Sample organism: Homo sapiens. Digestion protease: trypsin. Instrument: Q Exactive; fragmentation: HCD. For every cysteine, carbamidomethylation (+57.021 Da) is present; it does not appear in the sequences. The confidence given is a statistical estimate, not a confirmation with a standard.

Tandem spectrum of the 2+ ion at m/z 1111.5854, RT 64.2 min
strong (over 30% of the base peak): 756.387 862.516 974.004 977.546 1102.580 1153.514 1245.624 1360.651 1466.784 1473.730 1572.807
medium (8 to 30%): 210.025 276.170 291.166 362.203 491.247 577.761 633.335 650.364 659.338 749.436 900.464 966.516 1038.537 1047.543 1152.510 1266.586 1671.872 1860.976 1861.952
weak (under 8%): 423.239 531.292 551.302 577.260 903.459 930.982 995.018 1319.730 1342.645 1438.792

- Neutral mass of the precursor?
  Using (m/z − 1.00728) × 2, the mass is 2221.156 Da.

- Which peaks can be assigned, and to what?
  291.166 y3 +GSK | 362.203 y4 +A | 491.247 y5 +E | 659.338 y7 +PA | 756.387 y8 +P | 903.459 y9 +F | 1245.624 y12 +GRE | 1360.651 y13 +N[Deamidated] | 1473.730 y14 +I | 1572.807 y15 +V | 1671.872 y16 +V | 900.464 y17++ +Q | 974.004 y18++ +F | 276.170 b2 +FK | 423.239 b3 +F | 551.302 b4 +Q | 650.364 b5 +V | 749.436 b6 +V | 862.516 b7 +I | 977.546 b8 +N[Deamidated] | 1319.730 b11 +GRE | 1466.784 b12 +F | 1860.976 b16 | 930.982 b16++ | 966.516 b17++ +A | 995.018 b18++ +G | 1038.537 b19++ +S | 1342.645 y13-H2O | 633.335 b5-NH3 | 1438.792 a12 | 1102.580 precursor-H2O++

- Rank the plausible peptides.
  FKFQVVIN[Deamidated]GREFPPAEAGSK, probability 99%